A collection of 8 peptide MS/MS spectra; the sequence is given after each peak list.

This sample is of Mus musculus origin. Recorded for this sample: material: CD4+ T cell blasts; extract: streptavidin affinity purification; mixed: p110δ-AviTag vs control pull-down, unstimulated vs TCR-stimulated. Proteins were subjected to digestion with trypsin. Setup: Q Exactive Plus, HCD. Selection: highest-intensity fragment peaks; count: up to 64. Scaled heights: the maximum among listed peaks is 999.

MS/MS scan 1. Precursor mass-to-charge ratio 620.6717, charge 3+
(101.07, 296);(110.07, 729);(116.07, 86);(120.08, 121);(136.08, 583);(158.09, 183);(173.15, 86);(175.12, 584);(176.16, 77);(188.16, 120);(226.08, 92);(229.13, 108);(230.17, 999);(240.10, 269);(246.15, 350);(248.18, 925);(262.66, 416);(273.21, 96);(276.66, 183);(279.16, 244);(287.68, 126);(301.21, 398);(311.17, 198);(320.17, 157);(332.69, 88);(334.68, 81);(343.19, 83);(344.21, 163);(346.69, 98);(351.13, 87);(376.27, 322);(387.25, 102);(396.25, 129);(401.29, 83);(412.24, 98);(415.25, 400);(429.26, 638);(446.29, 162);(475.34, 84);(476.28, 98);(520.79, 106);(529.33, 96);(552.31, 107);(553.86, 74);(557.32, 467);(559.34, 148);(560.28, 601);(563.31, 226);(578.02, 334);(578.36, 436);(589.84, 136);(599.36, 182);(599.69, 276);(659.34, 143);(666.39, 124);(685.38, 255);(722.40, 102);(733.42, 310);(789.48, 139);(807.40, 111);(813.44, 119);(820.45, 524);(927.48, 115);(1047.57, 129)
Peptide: [+229.1629]-AQQQQNLSGLSTLSR (99%)
Modifications: a TMT 6/10/11-plex tag on the N-terminus
Precursor mass error: -7.0 ppm
Residues whose order the peaks leave open: G9-L10, T12-S14
Assignments:
- imm. Q, 101.07
- y1-NH3, 158.09
- y1, 175.12
- tag ion, 230.17
- a1, 273.21
- b1, 301.21
- b2-NH3, 412.24
- b2, 429.26
- y4, 476.28
- a3, 529.33
- b3, 557.32
- y5, 563.31
- b4, 685.38
- y7, 733.42
- b5, 813.44
- y8, 820.45
- b6, 927.48
- y10, 1047.57

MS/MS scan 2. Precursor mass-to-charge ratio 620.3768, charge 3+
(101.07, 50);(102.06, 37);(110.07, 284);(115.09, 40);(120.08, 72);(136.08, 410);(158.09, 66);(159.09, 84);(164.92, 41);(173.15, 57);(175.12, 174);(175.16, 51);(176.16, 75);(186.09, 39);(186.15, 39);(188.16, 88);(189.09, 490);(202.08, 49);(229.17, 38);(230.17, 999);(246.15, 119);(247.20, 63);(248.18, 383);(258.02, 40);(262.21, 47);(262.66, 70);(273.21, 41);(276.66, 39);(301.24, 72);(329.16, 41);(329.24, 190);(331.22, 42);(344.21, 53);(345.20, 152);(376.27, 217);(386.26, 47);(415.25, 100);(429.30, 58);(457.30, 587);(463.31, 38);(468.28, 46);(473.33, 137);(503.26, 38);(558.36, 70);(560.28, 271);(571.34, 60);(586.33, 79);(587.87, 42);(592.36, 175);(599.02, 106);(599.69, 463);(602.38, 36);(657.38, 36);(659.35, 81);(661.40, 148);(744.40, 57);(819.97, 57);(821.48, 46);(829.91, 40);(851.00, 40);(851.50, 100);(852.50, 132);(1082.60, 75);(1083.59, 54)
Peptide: [+229.1629]-DLQASPK[+229.1629]PTSK[+229.1629] (90%)
Modifications: a TMT 6/10/11-plex tag on the N-terminus, a TMT 6/10/11-plex tag on K7 and a TMT 6/10/11-plex tag on K11
Precursor mass error: -2.5 ppm
Residues whose order the peaks leave open: L2-Q3, P6-K7, P8-T9
Assignments:
- imm. Q, 101.07
- tag ion, 230.17
- b1, 345.20
- y1, 376.27
- y2, 463.31
- y6(2+), 558.36
- b3, 586.33
- b4, 657.38
- y4, 661.40
- b5, 744.40

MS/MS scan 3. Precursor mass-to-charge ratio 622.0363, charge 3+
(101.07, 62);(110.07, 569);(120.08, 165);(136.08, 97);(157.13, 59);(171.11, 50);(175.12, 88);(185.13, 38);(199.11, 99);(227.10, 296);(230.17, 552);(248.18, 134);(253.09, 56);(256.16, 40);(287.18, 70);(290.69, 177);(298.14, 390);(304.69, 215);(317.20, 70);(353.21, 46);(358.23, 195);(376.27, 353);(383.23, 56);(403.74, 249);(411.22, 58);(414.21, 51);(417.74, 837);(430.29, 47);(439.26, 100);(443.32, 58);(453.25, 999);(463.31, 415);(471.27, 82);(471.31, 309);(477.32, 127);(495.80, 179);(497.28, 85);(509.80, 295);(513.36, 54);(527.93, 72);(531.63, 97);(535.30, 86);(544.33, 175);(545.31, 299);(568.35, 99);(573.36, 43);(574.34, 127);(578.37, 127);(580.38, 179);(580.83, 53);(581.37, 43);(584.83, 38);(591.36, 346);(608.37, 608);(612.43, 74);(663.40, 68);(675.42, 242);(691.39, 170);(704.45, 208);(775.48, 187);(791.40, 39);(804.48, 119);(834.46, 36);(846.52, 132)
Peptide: [+229.1629]-QLHPEAIAAIQSK[+229.1629] (99%)
Modifications: a TMT 6/10/11-plex tag on the N-terminus and a TMT 6/10/11-plex tag on K13
Precursor mass error: -6.1 ppm
Residues whose order the peaks leave open: none
Assignments:
- imm. Q, 101.07
- imm. H, 110.07
- internal-AI-CO, 157.13
- internal-AI, 185.13
- internal-PE-CO, 199.11
- internal-PE, 227.10
- tag ion, 230.17
- internal-AIA, 256.16
- y3-H2O(2+), 287.18
- internal-PEA, 298.14
- b3(2+), 304.69
- b4(2+), 353.21
- b1, 358.23
- y1, 376.27
- internal-PEAI, 411.22
- b5(2+), 417.74
- a2, 443.32
- b6(2+), 453.25
- y2, 463.31
- b2, 471.31
- b7(2+), 509.80
- b8(2+), 545.31
- y3-H2O, 573.36
- y3-NH3, 574.34
- a3, 580.38
- b9(2+), 580.83
- y3, 591.36
- b3, 608.37
- y4, 704.45
- y5, 775.48
- b5, 834.46
- y6, 846.52

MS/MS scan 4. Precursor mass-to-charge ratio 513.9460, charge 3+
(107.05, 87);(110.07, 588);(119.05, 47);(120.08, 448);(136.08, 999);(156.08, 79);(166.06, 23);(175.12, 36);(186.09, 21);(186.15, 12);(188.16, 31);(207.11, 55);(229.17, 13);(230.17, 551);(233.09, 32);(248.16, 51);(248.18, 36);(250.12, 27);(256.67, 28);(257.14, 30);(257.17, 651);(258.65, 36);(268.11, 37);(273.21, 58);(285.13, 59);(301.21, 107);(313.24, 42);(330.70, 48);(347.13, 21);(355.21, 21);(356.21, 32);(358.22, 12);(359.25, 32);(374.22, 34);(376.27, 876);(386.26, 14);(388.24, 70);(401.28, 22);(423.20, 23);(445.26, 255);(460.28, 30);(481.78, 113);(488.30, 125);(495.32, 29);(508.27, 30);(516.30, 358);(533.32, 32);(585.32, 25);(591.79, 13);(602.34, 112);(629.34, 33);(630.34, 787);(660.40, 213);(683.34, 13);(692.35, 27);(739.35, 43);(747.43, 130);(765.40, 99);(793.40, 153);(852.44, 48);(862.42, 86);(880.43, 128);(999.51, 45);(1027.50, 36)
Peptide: [+229.1629]-ASGANYSFHK[+229.1629] (99%)
Modifications: a TMT 6/10/11-plex tag on the N-terminus and a TMT 6/10/11-plex tag on K10
Precursor mass error: -5.5 ppm
Residues whose order the peaks leave open: none
Assignments:
- imm. H, 110.07
- imm. F, 120.08
- imm. Y, 136.08
- internal-AN, 186.09
- tag ion, 230.17
- internal-FH-CO, 257.14
- y2(2+), 257.17
- a1, 273.21
- internal-FH, 285.13
- b1, 301.21
- y3(2+), 330.70
- y1-NH3, 359.25
- y4(2+), 374.22
- y1, 376.27
- b2, 388.24
- b3, 445.26
- a4, 488.30
- y2-H2O, 495.32
- precursor-NH3(3+), 508.27
- b4, 516.30
- a5, 602.34
- b5, 630.34
- y3, 660.40
- y4, 747.43
- a6, 765.40
- b6, 793.40
- a7, 852.44
- b7-H2O, 862.42
- b7, 880.43
- a8, 999.51
- b8, 1027.50

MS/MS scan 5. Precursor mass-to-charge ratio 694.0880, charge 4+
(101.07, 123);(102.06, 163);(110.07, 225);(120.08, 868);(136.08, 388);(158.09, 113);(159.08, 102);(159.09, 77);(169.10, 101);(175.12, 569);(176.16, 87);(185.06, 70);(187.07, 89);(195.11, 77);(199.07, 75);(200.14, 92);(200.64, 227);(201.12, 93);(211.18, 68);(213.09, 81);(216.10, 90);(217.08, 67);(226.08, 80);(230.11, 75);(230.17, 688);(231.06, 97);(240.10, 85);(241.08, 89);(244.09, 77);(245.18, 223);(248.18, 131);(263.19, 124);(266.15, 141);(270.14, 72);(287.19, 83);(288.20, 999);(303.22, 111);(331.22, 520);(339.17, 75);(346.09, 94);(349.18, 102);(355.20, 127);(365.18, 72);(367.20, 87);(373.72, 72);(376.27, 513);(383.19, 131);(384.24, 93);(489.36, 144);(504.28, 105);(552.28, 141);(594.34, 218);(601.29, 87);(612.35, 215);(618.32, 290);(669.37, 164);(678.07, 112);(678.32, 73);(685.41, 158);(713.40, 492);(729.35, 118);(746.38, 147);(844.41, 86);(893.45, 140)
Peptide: [+229.1629]-TPPSTPPATANLSADDDFQNTDLR (90%)
Modifications: a TMT 6/10/11-plex tag on the N-terminus
Precursor mass error: -6.3 ppm
Residues whose order the peaks leave open: P2-S4, P6-D17, T21-D22
Assignments:
- imm. Q, 101.07
- imm. F, 120.08
- y1-NH3, 158.09
- internal-SA, 159.08
- internal-PA, 169.10
- y1, 175.12
- internal-AD, 187.07
- internal-PP, 195.11
- internal-TD-H2O, 199.07
- internal-LS, 201.12
- internal-NT, 216.10
- internal-TD, 217.08
- tag ion, 230.17
- internal-DD, 231.06
- internal-PPA, 266.15
- internal-PAT, 270.14
- y2, 288.20
- a1, 303.22
- b1, 331.22
- internal-DDD, 346.09
- y6-NH3(2+), 365.18
- internal-TPPA, 367.20
- internal-PPST, 383.19
- y4, 504.28
- internal-PPATAN, 552.28
- b4-H2O, 594.34
- y5-NH3, 601.29
- b4, 612.35
- y5, 618.32
- a5, 685.41
- b5, 713.40
- y6-NH3, 729.35
- y6, 746.38
- y7, 893.45

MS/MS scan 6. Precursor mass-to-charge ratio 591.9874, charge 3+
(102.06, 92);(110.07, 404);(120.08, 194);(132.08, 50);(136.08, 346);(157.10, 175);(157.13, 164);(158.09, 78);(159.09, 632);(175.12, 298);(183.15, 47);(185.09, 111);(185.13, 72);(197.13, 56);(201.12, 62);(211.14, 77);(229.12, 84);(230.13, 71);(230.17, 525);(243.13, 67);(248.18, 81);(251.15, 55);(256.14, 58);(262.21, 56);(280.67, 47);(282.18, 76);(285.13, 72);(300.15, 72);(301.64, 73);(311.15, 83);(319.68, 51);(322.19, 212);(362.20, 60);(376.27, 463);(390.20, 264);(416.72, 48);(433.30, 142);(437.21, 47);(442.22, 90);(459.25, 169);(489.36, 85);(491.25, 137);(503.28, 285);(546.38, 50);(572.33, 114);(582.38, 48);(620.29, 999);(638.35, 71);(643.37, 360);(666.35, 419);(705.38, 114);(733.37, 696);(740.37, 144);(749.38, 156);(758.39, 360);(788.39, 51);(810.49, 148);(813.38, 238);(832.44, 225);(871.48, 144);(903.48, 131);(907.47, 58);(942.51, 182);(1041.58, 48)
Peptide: [+229.1629]-C[+57.0215]TEIVAIDALHFR (99%)
Modifications: a TMT 6/10/11-plex tag on the N-terminus and carbamidomethylation on C1
Precursor mass error: -2.4 ppm
Residues whose order the peaks leave open: none
Assignments:
- imm. E, 102.06
- imm. H, 110.07
- imm. F, 120.08
- internal-AI-CO, 157.13
- y1-NH3, 158.09
- y1, 175.12
- internal-AI, 185.13
- internal-ID-CO, 201.12
- internal-ID, 229.12
- y3(2+), 230.13
- tag ion, 230.17
- internal-EI, 243.13
- internal-LH, 251.15
- internal-HF, 285.13
- internal-AID, 300.15
- y2, 322.19
- a1, 362.20
- b1, 390.20
- internal-DALH, 437.21
- y3-NH3, 442.22
- y3, 459.25
- b2, 491.25
- y4, 572.33
- b3, 620.29
- y5, 643.37
- a4, 705.38
- b4, 733.37
- y6, 758.39
- b5, 832.44
- y7, 871.48
- b6, 903.48
- y8, 942.51
- y9, 1041.58

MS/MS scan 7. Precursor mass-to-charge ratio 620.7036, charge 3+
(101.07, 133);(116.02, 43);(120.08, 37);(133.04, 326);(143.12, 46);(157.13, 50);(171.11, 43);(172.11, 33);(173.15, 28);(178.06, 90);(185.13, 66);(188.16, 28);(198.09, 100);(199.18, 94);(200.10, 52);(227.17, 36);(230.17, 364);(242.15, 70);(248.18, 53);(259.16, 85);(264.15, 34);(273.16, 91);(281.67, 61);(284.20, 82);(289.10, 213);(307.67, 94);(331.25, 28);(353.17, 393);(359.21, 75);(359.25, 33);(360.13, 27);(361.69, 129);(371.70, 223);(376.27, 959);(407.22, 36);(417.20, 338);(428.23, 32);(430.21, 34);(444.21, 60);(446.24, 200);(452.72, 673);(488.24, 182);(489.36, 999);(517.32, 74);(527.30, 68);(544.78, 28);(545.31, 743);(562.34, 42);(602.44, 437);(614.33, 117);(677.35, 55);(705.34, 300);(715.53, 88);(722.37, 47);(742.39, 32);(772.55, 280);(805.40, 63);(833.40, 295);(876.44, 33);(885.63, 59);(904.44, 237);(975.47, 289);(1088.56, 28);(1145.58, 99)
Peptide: [+229.1629]-ESVC[+57.0215]QAALGLILK[+229.1629] (99%)
Modifications: a TMT 6/10/11-plex tag on the N-terminus, carbamidomethylation on C4 and a TMT 6/10/11-plex tag on K13
Precursor mass error: -3.6 ppm
Residues whose order the peaks leave open: none
Assignments:
- imm. Q, 101.07
- imm. C(cam), 133.04
- internal-LG-CO, 143.12
- internal-AL-CO, 157.13
- internal-LG, 171.11
- internal-QA-CO, 172.11
- internal-AL, 185.13
- internal-LI-CO, 199.18
- internal-QA, 200.10
- internal-LI, 227.17
- tag ion, 230.17
- internal-ALG, 242.15
- internal-LGL, 284.20
- internal-C[+57.0215]Q, 289.10
- b1, 359.21
- y1-NH3, 359.25
- internal-C[+57.0215]QA, 360.13
- y1, 376.27
- b2-H2O, 428.23
- b2, 446.24
- y2, 489.36
- a3, 517.32
- b3-H2O, 527.30
- b3, 545.31
- y3, 602.44
- a4, 677.35
- b4, 705.34
- y4, 715.53
- y5, 772.55
- a5, 805.40
- b5, 833.40
- a6, 876.44
- y6, 885.63
- b6, 904.44
- b7, 975.47
- b8, 1088.56
- b9, 1145.58

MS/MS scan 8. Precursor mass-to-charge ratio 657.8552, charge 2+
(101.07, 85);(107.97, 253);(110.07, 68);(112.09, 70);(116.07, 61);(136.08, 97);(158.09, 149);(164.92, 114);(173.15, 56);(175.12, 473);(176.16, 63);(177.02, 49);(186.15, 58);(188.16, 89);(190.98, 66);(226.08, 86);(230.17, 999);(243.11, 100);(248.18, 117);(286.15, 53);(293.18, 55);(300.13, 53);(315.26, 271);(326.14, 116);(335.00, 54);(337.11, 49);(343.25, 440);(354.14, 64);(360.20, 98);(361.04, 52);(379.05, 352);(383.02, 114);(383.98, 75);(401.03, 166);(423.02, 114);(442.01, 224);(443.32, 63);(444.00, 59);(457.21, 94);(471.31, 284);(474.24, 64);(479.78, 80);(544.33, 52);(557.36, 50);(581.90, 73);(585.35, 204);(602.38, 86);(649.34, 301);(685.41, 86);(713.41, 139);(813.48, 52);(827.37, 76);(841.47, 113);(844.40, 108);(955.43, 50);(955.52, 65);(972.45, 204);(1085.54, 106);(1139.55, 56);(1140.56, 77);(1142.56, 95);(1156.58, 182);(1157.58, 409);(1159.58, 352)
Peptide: [+229.1629]-LQNQQNGQR (99%)
Modifications: a TMT 6/10/11-plex tag on the N-terminus
Precursor mass error: -3.4 ppm
Residues whose order the peaks leave open: G7-Q8
Assignments:
- imm. Q, 101.07
- imm. R-NH3, 112.09
- y1-NH3, 158.09
- y1, 175.12
- tag ion, 230.17
- y2-NH3, 286.15
- internal-QNG, 300.13
- a1, 315.26
- b1, 343.25
- y3, 360.20
- a2, 443.32
- y4-NH3, 457.21
- b2, 471.31
- y4, 474.24
- a3, 557.36
- b3, 585.35
- precursor-NH3(2+), 649.34
- a4, 685.41
- b4, 713.41
- a5, 813.48
- y7-NH3, 827.37
- b5, 841.47
- y7, 844.40
- y8-NH3, 955.43
- b6, 955.52
- y8, 972.45